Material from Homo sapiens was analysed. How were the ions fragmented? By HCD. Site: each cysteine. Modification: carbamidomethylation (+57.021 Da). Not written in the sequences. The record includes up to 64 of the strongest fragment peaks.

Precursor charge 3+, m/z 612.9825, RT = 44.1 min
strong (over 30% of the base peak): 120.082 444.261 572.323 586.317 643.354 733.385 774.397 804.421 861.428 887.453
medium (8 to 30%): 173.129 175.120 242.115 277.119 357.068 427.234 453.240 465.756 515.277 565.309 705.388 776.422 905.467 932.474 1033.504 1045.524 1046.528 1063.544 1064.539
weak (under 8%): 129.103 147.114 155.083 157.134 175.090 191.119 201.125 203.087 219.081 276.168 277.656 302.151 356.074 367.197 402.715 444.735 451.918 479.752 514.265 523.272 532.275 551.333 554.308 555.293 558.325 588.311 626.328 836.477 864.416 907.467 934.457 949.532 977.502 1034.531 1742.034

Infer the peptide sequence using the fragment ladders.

The uncharged mass of the precursor at m/z 612.9825 (3+) is 1835.926 Da.

y-ion series, C-terminus onward, starting at 19.018 (water plus a proton):
y1 175.120: +156.102 = R
y2 276.168: +101.048 = T
y4 444.261: +168.093 = a gap (could be A + P, in either order)
y5 572.323: +128.062 = Q
y6 643.354: +71.031 = A
y7 774.397: +131.043 = M
y8 861.428: +87.031 = S
y9 932.474: +71.046 = A
y10 1033.504: +101.030 = T
From the last y ion to the whole peptide (MH+): 803.43 = a stretch of undetermined residues

Here is the b series, read from the N-terminus and starting from a proton (1.007):
b? 515.277: +514.270 = a stretch of undetermined residues
b? 586.317: +71.040 = A
b? 733.385: +147.068 = F
b? 804.421: +71.036 = A
b? 905.467: +101.046 = T
b? 1063.544: +158.077 = a gap (could be A + S, or G + T, in either order)

That gives {514.270}AFATASMAQ{168.093}TR; these steps do not settle the rest.

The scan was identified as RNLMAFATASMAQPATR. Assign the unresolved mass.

514.270 Da is RNLM, whose residues add up to 514.269.
168.093 Da is PA, whose residues add up to 168.090.
The peptide's calculated mass is 1835.913 Da.

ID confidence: 0.99
Peaks accounted for: 444.261 is y4 | 643.354 is y6 | 861.428 is y8 | 586.317 is b5 | 733.385 is b6 | 120.082 is immonium F | 572.323 is y5 | 804.421 is b7 | 774.397 is y7 | 887.453 is b8-H2O | 1046.528 is b10-NH3 | 1045.524 is b10-H2O | 932.474 is y9 | 905.467 is b8 | 705.388 is a6 | 453.240 is b8++ | 175.120 is y1 | 427.234 is y4-NH3 | 515.277 is b4 | 1033.504 is y10 | 776.422 is a7 | 1063.544 is b10 | 555.293 is y5-NH3 | 523.272 is b10-H2O++ | 479.752 is b9-H2O++ | 532.275 is b10++ | 367.197 is b6++ | 554.308 is y5-H2O | 626.328 is y6-NH3 | 402.715 is b7++ | 219.081 is SM internal | 558.325 is a5 | 203.087 is MA internal | 276.168 is y2 | 277.656 is y5-H2O++ | 175.090 is MA-CO internal